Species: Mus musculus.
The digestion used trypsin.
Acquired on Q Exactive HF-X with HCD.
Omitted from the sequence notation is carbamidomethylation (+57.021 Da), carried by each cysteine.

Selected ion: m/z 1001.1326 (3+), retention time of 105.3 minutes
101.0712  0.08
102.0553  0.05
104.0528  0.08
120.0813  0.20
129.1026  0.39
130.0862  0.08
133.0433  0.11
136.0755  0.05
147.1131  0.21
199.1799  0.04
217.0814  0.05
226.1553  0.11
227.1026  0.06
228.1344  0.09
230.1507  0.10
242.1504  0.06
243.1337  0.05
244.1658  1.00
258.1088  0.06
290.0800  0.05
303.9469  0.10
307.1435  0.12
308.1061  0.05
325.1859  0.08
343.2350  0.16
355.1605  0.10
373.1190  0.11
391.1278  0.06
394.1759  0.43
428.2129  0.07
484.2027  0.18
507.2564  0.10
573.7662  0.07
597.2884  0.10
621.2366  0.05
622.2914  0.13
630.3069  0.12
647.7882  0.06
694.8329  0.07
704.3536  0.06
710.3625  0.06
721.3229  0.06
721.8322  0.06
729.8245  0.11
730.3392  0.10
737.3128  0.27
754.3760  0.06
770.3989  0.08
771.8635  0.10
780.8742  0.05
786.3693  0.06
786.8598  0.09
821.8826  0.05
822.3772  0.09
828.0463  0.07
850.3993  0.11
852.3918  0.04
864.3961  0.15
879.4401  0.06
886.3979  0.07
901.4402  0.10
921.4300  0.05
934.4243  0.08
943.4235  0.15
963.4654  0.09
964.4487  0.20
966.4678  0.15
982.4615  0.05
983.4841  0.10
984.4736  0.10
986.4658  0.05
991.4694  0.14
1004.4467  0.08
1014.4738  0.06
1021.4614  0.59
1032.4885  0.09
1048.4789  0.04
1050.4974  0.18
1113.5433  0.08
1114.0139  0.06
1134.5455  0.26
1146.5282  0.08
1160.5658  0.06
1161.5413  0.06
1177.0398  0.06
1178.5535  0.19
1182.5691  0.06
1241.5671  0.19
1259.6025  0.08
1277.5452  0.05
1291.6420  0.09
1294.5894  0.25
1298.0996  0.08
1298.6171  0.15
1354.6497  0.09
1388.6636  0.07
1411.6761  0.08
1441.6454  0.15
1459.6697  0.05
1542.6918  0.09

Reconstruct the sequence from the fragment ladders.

The precursor, m/z 1001.1326 with charge state 3+, has neutral mass 3000.376 Da.

y series, read from the C-terminus, starting from water plus a proton (19.018):
y1 147.1131: +128.0953 = K
y2 307.1435: +160.0304 = C(+57.02)
y3 394.1759: +87.0324 = S
y4 507.2564: +113.0805 = L/I
y5 622.2914: +115.0350 = D
y6 737.3128: +115.0214 = D
y7 850.3993: +113.0865 = L/I
y8 964.4487: +114.0494 = N
y9 1021.4614: +57.0127 = G
y10 1134.5455: +113.0841 = L/I
y11 1294.5894: +160.0439 = C(+57.02)
y12 1441.6454: +147.0560 = F
y13 1542.6918: +101.0464 = T
The gap from the last y ion to the whole peptide (MH+) is 1458.69, which corresponds to a gap that this step does not resolve

b series read N-terminus first; origin at a proton (1.007):
b2 217.0814: +216.0741 = perhaps D + T, or E + S (order unknown)
b ion 770.3989: +553.3175 = a gap that this step does not resolve
b ion 901.4402: +131.0413 = M
b ion 1032.4885: +131.0483 = M
b ion 1146.5282: +114.0397 = N
b ion 1259.6025: +113.0743 = L/I
b ion 1388.6636: +129.0611 = E

The complement of y 1542.6918 lies 71.04 from b 1388.6636: A

That gives <216.0741><553.3175>MMNLEATFCLGNLDDLSCK; these steps do not settle the rest. L is written for L/I.

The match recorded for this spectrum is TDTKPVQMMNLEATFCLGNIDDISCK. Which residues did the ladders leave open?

TD weighs 216.075, for the gap of 216.0741.
TKPVQ weighs 553.322, for the gap of 553.3175.
Total: 3000.370 Da calculated, 3000.376 Da from the precursor.

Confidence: 99%
Fragment assignments:
| m/z | ion |
|---|---|
| 101.0712 | Q immonium |
| 102.0553 | E immonium |
| 104.0528 | M immonium |
| 120.0813 | F immonium |
| 129.1026 | y1-H2O |
| 130.0862 | y1-NH3 |
| 133.0433 | C(cam) immonium |
| 147.1131 | y1 |
| 217.0814 | b2 |
| 226.1553 | KP internal |
| 228.1344 | VQ internal |
| 230.1507 | TK internal |
| 243.1337 | LE internal |
| 307.1435 | y2 |
| 308.1061 | FC internal |
| 325.1859 | PVQ internal |
| 394.1759 | y3 |
| 428.2129 | b4-H2O |
| 507.2564 | y4 |
| 573.7662 | b10(2+) |
| 622.2914 | y5 |
| 630.3069 | b11(2+) |
| 647.7882 | y11(2+) |
| 694.8329 | b12(2+) |
| 721.3229 | y12(2+) |
| 721.8322 | b13-NH3(2+) |
| 730.3392 | b13(2+) |
| 737.3128 | y6 |
| 770.3989 | b7 |
| 771.8635 | y13(2+) |
| 780.8742 | b14(2+) |
| 850.3993 | y7 |
| 901.4402 | b8 |
| 934.4243 | b16(2+) |
| 964.4487 | y8 |
| 982.4615 | b17-NH3(2+) |
| 1004.4467 | y9-NH3 |
| 1014.4738 | b9-H2O |
| 1021.4614 | y9 |
| 1032.4885 | b9 |
| 1134.5455 | y10 |
| 1146.5282 | b10 |
| 1259.6025 | b11 |
| 1277.5452 | y11-NH3 |
| 1294.5894 | y11 |
| 1388.6636 | b12 |
| 1441.6454 | y12 |
| 1459.6697 | b13 |
| 1542.6918 | y13 |